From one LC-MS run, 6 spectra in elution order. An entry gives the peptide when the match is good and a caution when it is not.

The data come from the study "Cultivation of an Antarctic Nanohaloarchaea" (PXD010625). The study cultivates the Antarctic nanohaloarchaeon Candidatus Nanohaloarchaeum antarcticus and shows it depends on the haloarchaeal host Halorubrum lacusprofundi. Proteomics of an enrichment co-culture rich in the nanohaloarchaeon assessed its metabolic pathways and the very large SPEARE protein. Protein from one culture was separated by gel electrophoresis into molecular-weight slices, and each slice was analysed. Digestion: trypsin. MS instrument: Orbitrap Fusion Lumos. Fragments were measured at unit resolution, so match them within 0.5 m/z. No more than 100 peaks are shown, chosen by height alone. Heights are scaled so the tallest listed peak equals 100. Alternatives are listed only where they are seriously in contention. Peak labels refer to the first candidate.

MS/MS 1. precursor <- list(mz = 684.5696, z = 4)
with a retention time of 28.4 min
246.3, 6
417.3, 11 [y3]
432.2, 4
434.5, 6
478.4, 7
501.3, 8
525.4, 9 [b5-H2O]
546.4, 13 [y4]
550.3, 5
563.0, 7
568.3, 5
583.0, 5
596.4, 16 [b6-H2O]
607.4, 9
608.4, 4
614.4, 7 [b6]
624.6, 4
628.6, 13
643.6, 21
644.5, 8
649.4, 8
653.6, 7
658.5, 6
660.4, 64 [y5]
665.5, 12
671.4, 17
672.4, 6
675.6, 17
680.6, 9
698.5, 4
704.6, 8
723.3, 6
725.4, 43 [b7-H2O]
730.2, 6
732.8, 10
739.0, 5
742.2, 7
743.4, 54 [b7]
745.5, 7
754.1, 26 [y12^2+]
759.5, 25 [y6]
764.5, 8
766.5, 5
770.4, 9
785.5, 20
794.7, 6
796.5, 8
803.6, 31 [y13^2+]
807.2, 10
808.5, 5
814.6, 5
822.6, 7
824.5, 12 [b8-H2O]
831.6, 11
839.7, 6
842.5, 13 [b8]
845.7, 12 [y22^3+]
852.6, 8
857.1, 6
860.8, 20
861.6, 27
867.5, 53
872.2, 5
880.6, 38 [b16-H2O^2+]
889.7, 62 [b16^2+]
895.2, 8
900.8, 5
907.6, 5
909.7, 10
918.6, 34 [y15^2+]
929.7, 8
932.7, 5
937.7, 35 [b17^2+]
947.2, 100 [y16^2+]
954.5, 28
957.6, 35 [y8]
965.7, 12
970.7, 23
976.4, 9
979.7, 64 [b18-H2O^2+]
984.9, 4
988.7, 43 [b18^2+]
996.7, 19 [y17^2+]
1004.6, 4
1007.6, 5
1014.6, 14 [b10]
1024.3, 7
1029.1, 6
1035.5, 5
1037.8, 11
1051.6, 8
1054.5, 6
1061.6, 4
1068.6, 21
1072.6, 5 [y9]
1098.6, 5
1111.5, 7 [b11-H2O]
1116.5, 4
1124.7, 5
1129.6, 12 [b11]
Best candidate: EAARDAEVGDDVYRDDPTVNELER at M+1
Est. probability: 0.99

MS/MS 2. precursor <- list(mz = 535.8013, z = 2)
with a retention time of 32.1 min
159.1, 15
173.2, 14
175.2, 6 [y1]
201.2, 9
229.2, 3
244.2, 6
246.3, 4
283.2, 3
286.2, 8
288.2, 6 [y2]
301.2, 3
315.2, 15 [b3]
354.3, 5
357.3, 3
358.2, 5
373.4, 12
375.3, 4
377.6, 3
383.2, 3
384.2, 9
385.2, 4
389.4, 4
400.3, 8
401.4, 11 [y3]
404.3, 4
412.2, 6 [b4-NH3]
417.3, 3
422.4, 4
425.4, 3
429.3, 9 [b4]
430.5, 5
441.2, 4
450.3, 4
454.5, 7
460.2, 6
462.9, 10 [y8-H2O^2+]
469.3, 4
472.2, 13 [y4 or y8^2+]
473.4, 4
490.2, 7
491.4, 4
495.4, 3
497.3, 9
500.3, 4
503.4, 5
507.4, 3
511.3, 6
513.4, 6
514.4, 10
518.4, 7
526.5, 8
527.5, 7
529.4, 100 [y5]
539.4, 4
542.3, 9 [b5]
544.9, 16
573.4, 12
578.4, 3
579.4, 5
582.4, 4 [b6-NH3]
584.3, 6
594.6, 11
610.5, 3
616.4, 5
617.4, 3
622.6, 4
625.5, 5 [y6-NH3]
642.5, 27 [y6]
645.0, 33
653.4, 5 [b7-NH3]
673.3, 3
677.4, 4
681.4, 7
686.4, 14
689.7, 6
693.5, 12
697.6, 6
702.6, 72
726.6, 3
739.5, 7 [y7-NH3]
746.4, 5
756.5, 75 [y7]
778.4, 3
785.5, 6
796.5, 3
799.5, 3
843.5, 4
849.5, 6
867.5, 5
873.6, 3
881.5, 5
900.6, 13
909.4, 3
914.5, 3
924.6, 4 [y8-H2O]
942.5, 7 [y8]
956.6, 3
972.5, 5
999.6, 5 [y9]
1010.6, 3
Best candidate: AGE[Carbamidomethyl]NIGALLR
Est. probability: 0.75
Other contenders: [Carbamidomethyl]-AGENIGALLR, probability 0.15
Localization is not certain.

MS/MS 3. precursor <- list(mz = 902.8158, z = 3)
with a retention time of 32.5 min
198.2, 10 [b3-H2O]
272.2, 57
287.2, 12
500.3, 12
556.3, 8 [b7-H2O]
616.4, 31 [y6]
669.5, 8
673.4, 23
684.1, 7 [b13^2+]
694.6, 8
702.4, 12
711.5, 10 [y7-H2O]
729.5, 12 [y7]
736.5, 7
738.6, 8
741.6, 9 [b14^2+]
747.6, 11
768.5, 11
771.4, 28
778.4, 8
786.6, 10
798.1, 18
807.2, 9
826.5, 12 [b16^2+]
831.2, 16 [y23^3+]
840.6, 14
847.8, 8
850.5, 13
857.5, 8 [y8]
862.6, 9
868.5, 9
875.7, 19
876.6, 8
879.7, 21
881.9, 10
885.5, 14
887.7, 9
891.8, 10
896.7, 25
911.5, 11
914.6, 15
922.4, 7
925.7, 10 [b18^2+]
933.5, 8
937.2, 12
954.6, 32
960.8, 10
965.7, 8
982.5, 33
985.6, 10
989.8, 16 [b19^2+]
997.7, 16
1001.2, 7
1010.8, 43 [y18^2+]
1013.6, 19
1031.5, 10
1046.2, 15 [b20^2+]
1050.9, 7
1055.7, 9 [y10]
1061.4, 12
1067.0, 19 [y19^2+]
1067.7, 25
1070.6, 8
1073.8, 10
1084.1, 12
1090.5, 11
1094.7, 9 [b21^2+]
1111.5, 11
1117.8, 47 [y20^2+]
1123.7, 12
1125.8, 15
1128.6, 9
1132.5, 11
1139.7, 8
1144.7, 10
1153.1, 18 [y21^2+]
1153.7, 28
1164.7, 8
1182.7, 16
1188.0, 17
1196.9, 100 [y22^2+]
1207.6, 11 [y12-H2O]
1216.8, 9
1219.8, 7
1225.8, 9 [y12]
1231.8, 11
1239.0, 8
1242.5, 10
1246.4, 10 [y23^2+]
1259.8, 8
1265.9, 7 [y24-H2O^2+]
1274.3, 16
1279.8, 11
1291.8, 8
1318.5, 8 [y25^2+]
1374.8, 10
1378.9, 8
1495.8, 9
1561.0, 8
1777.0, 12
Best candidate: ASGVSATLLTH[Carbamidomethyl]DRDVAVVQLPSGEVK
Est. probability: 0.35
Other contenders: ASGVSATLLTHDRD[Carbamidomethyl]VAVVQLPSGEVK, probability 0.20; ASGVSATLLTHD[Carbamidomethyl]RDVAVVQLPSGEVK, probability 0.15; something else, probability 0.30
Localization is not certain.

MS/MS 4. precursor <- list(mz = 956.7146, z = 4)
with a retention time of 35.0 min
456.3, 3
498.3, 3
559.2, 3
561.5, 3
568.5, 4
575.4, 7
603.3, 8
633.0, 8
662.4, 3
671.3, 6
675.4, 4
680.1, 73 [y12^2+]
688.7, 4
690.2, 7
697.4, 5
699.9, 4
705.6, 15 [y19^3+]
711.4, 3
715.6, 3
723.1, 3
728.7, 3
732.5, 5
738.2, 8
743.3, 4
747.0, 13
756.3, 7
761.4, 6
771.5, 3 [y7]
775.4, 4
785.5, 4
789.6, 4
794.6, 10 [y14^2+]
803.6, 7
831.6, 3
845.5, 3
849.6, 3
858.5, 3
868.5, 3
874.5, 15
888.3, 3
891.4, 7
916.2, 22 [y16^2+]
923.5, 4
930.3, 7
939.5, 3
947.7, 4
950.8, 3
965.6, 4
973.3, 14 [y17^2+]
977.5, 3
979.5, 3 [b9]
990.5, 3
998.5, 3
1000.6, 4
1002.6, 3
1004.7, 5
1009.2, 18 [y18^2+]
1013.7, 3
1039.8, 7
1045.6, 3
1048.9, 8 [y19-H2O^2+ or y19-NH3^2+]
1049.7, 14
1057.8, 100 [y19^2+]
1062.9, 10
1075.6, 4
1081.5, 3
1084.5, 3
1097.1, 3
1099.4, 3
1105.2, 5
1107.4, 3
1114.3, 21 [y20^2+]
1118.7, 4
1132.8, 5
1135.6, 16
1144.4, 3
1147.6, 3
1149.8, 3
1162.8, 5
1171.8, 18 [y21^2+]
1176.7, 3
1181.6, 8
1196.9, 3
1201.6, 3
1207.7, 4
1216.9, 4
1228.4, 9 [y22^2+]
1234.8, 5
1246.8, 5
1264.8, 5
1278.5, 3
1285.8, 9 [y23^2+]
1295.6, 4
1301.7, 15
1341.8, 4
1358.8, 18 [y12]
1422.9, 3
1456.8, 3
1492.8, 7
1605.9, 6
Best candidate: [Carbamidomethyl]-VTDMGFSALKFDLDLPADNENDPYNGRLNNAAIR
Est. probability: 0.30
Other contenders: VTD[Carbamidomethyl]MGFSALKFDLDLPADNENDPYNGRLNNAAIR, probability 0.20; VTDM[Carbamidomethyl]GFSALKFDLDLPADNENDPYNGRLNNAAIR, probability 0.20; something else, probability 0.30
Localization is not certain.

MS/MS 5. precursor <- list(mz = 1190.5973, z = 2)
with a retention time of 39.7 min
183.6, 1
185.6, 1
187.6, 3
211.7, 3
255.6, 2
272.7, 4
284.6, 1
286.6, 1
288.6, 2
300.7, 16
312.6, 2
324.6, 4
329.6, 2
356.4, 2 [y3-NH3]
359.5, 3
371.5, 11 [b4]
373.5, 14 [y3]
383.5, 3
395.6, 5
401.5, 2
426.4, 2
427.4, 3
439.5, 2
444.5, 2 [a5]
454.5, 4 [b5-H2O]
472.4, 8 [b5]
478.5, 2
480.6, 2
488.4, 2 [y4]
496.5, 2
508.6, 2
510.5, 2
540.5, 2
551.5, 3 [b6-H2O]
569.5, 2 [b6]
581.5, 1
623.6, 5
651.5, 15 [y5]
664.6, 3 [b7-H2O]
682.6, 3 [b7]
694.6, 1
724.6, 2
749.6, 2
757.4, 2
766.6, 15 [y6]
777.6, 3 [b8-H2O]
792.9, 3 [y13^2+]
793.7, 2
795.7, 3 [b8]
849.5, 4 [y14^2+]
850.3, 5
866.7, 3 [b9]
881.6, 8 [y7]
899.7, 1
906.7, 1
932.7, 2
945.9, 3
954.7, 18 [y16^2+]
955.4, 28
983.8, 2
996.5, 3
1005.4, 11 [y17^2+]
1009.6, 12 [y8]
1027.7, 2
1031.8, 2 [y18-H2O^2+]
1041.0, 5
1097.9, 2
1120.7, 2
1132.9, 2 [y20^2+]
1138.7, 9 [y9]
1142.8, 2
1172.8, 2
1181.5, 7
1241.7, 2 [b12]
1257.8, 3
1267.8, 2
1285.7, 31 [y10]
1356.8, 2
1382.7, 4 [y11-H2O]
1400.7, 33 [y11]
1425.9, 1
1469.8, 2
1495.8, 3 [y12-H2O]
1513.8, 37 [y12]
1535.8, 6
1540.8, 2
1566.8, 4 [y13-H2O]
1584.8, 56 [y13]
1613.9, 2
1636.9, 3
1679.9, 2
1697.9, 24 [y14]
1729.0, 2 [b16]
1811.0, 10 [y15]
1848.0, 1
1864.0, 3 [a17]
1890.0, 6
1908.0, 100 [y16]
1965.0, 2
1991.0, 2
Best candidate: DALATPLLALDFEKDDYDTPR at M+1
Est. probability: 0.90

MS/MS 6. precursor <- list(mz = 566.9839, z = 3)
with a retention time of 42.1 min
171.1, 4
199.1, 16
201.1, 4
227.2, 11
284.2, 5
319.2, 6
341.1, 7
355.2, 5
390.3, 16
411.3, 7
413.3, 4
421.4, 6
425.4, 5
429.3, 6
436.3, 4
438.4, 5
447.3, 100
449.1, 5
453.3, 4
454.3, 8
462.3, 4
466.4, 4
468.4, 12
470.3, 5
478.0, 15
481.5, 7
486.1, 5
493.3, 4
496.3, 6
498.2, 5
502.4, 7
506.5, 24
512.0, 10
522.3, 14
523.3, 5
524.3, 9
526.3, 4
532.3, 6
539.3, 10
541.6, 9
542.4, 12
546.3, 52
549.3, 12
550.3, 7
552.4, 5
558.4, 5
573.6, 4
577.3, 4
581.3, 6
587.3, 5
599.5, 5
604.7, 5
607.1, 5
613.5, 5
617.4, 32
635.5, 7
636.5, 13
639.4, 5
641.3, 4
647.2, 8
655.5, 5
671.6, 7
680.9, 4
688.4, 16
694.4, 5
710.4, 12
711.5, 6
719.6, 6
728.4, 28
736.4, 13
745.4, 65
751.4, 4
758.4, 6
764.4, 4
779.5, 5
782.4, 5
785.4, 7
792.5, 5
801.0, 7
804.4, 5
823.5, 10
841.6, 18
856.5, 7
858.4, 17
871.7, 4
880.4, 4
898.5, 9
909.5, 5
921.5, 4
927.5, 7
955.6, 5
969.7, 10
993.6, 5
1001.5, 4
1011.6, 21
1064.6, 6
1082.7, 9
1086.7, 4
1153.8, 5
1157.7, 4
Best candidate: none found